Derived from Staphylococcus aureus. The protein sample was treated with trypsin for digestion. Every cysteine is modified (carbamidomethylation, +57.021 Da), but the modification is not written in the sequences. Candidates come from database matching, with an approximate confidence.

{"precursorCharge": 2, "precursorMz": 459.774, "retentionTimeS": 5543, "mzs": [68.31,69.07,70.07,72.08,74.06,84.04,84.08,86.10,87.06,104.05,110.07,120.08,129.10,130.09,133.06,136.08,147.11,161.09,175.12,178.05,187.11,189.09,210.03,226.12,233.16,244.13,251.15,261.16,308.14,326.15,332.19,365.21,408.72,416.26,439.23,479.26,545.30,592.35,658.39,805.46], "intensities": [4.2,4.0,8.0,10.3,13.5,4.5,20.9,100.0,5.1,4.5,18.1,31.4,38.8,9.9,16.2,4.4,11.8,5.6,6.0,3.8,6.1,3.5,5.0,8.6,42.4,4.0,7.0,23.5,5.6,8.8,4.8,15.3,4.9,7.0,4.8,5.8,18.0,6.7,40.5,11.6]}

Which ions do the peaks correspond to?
[(175.12, "y_1 +R"), (416.26, "y_3 +QI"), (545.30, "y_4 +E"), (658.39, "y_5 +I"), (805.46, "y_6 +F"), (261.16, "b_2 +IF"), (233.16, "a_2"), (84.04, "imm. E-18"), (86.10, "imm. L/I"), (120.08, "imm. F")]

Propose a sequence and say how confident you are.
  IFIEQIR, 0.98

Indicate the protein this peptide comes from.
PTS system glucose-specific EIICBA component (ptsG, Q99X32), residues 257 to 263.

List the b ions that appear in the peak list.
b2.

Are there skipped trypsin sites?
There are none.

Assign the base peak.
That's imm. L/I at m/z 86.10, in other words the immonium ion of leucine or isoleucine.